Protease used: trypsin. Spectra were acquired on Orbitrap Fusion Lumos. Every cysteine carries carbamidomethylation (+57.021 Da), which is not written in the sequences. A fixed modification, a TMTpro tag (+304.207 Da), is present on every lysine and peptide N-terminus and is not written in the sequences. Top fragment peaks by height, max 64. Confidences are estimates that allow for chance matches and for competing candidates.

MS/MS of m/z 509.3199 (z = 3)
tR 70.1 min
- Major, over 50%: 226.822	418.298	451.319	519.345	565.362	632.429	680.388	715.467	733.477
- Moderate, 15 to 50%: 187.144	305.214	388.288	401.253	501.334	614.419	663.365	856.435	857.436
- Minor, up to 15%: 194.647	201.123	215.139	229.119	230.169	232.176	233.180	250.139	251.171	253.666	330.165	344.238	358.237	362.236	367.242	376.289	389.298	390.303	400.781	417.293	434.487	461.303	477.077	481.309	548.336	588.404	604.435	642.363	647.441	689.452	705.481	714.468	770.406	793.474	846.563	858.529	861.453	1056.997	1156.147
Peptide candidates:
* ITLTIDNK: firm
Chemical formula: C56[13C]14H122N12[15N]4O20
Calculated monoisotopic mass: 1524.9372 Da
Error: +0.4 ppm
Intensity explained: 67%
Cleavages seen: 7 of 7
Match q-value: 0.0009
Neutral mass: 1524.938 Da
Ion assignments: 519.35 (b2), 632.43 (b3), 733.48 (b4), 451.32 (y1), 715.47 (b4-H2O), 418.30 (b1), 680.39 (y3), 565.36 (y2), 305.21 (cleaved tag), 501.33 (b2-H2O), 614.42 (b3-H2O), 663.37 (y3-NH3), 187.14 (internal-TL-CO), 390.30 (a1), 793.47 (y4), 604.44 (a3), 548.34 (y2-NH3), 705.48 (a4), 215.14 (internal-TL), 330.17 (internal-TID), 201.12 (internal-ID-CO), 229.12 (internal-ID), 846.56 (b5)